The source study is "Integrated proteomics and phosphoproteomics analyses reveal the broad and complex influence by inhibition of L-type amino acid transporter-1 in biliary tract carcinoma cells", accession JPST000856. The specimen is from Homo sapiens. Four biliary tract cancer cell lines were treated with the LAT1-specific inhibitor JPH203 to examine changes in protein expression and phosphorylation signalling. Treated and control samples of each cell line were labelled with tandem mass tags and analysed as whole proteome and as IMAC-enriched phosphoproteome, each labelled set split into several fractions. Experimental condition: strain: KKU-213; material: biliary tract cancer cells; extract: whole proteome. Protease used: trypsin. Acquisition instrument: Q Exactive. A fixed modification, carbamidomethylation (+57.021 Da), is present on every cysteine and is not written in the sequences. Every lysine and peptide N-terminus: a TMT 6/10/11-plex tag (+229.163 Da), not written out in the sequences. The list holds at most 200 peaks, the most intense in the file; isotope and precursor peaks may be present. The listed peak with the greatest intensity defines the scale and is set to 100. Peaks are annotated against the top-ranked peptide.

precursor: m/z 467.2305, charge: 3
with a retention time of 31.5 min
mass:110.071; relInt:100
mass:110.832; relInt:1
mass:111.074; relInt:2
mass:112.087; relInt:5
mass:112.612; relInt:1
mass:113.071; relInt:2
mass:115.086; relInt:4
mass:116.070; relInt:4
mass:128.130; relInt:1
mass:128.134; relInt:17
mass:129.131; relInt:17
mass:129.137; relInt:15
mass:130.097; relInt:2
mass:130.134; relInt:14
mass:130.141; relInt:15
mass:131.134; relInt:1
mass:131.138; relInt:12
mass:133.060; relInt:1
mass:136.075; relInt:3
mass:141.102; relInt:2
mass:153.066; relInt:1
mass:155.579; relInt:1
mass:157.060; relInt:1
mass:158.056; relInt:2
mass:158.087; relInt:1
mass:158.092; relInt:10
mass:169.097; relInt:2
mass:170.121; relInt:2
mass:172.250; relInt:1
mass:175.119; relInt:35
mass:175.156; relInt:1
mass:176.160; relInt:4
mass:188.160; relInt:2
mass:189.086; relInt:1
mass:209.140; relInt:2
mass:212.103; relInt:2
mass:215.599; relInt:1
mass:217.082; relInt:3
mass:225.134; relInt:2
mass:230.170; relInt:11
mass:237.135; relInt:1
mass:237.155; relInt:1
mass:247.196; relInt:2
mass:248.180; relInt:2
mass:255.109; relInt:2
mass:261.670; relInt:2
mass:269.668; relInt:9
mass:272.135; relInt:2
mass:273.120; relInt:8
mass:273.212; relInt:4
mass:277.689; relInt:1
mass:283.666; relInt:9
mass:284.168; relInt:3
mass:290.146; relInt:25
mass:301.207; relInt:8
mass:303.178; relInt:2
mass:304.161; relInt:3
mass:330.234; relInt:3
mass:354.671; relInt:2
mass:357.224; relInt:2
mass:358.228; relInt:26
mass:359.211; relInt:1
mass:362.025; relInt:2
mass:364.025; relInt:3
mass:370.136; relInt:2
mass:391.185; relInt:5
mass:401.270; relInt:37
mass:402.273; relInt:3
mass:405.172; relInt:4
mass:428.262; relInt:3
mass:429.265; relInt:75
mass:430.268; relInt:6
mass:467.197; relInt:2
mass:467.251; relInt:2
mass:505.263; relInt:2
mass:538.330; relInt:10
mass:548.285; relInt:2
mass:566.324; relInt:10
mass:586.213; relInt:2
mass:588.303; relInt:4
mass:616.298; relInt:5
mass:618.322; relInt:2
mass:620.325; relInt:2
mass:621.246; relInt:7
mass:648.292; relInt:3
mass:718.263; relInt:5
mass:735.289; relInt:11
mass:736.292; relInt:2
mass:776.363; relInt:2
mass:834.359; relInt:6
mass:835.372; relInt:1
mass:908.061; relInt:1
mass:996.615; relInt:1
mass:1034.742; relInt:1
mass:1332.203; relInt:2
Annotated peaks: 110.071 [immonium H]; 111.074 [immonium H isotope]; 112.087 [immonium R-17]; 128.130 [reporter ion]; 128.134 [reporter ion]; 129.131 [reporter ion]; 129.137 [reporter ion]; 130.134 [reporter ion]; 130.141 [reporter ion]; 131.134 [reporter ion]; 131.138 [reporter ion]; 158.092 [y(1)-17]; 175.119 [y(1)]; 189.086 [internal SE-28]; 209.140 [internal HV-28]; 217.082 [internal SE]; 230.170 [whole tag]; 237.135 [internal HV]; 272.135 [y(2)-18]; 273.120 [y(2)-17]; 273.212 [a(1)]; 283.666 [b(4)^2+]; 284.168 [b(4)^2+ isotope]; 290.146 [y(2)]; 301.207 [b(1)]; 330.234 [a(2)]; 358.228 [b(2)]; 401.270 [a(3)]; 402.273 [a(3) isotope]; 405.172 [y(3)]; 429.265 [b(3)]; 430.268 [b(3) isotope]; 538.330 [a(4)]; 566.324 [b(4)]; 621.246 [y(5)]; 718.263 [y(6)-17]; 735.289 [y(6)]; 736.292 [y(6) isotope]; 834.359 [y(7)]
Top candidate: AGAHVNSEDDR
Posterior probability: 99%
Lower-ranked matches: none
PTMs: only the fixed ones
Precursor error: +0.4 ppm
Explained intensity: 81%
Bond coverage: 9 of 10
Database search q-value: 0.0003
Species: Homo sapiens